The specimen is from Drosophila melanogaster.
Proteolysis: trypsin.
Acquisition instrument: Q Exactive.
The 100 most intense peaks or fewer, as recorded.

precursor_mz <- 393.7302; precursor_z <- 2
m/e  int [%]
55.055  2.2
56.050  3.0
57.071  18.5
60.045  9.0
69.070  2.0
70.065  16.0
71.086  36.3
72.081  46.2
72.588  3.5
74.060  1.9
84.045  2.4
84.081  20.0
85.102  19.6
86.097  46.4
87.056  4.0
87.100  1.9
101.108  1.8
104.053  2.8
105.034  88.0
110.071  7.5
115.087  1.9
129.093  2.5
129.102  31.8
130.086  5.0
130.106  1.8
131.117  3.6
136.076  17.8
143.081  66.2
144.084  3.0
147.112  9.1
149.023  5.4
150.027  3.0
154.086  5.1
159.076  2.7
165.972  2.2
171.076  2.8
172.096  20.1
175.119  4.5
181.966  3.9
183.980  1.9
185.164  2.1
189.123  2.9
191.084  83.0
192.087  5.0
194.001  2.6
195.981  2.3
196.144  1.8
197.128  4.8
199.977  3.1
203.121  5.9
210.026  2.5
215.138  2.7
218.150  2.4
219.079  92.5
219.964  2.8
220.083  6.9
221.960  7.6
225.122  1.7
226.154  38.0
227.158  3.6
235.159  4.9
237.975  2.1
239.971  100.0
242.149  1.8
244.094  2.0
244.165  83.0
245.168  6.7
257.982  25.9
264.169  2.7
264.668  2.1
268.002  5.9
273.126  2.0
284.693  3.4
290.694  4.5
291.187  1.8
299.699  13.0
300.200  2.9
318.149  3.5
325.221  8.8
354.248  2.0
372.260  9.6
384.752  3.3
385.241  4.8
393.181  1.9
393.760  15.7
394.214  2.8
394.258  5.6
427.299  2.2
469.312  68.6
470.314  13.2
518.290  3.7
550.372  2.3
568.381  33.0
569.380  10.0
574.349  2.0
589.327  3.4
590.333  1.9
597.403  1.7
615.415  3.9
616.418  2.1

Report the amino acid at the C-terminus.
K, that is, lysine.

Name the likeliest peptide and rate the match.
SMVPKPK
Estimated probability: 0.99
Other possibilities: -

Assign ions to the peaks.
147.112: y1
244.165: y2
372.260: y3
469.312: y4
235.159: y4^2
568.381: y5
284.693: y5^2
219.079: b2
318.149: b3
129.102: y1-18
130.086: y1-17
226.154: y2-18
354.248: y3-18
60.045: a1
191.084: a2
325.221: internal VPK
70.065: immonium P
72.081: immonium V
84.081: immonium K-17
101.108: immonium K
104.053: immonium M
130.106: y1-18 isotope
192.087: a2 isotope
220.083: b2 isotope
227.158: y2-18 isotope
245.168: y2 isotope
470.314: y4 isotope
569.380: y5 isotope

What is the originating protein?
CG3509 protein (CG3509, A0APA7), residues 93 to 99 (other genes whose proteins hold it: 1).

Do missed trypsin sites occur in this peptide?
No site was missed.

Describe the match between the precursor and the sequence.
-1.4 ppm, based on a calculated m/z of 393.7307.